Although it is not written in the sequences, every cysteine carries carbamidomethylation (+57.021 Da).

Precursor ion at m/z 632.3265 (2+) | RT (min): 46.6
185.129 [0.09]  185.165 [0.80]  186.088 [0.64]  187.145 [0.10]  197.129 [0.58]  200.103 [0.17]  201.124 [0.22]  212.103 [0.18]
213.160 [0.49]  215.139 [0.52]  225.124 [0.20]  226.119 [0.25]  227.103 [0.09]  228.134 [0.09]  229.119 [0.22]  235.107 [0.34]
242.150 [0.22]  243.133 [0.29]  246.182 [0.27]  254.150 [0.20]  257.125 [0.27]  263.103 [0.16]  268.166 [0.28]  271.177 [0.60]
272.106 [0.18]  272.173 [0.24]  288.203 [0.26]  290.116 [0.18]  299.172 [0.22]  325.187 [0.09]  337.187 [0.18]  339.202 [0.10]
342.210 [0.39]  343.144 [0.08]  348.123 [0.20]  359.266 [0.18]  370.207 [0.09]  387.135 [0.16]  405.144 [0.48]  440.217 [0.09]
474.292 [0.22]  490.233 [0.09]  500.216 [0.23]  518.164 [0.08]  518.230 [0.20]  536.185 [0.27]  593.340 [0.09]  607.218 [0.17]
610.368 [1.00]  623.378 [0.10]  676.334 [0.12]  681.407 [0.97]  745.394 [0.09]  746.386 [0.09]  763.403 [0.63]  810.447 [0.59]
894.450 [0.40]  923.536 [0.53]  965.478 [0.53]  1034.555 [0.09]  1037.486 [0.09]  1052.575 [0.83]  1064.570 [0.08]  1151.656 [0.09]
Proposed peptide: GAGLAMGTMDIVK - high
Mods: none
Formula: C53H94N14O17S2
Monoisotopic mass: 1262.6363 Da
Mass error: +1.7 ppm
Explained intensity: 22%
Bonds covered: 7 of 12
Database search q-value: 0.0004
Precursor neutral mass: 1262.638 Da
Peptide ends: one end was not made by the enzyme
Residues the ladder does not order: G1-G3, G7-M9, V12-K13
Peak assignments: 186.088: b3 | 763.403: y7 | 271.177: a4 | 965.478: y9 | 894.450: y8 | 246.182: y2 | 299.172: b4 | 474.292: y4 | 359.266: y3 | 745.394: y7-H2O | 370.207: b5

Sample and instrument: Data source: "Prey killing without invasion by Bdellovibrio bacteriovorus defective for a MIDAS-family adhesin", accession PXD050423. Recorded for this sample: organism: Escherichia coli prey with Bdellovibrio bacteriovorus predator; strain: B. bacteriovorus HD100 Δbd0875 on E. coli S17-1; material: empty bdelloplasts enriched by Percoll gradient; genotype: predator deletion of bd0875 (MIDAS adhesin). Proteins were proteolysed with trypsin. Note that the data were acquired on Q Exactive with HCD fragmentation.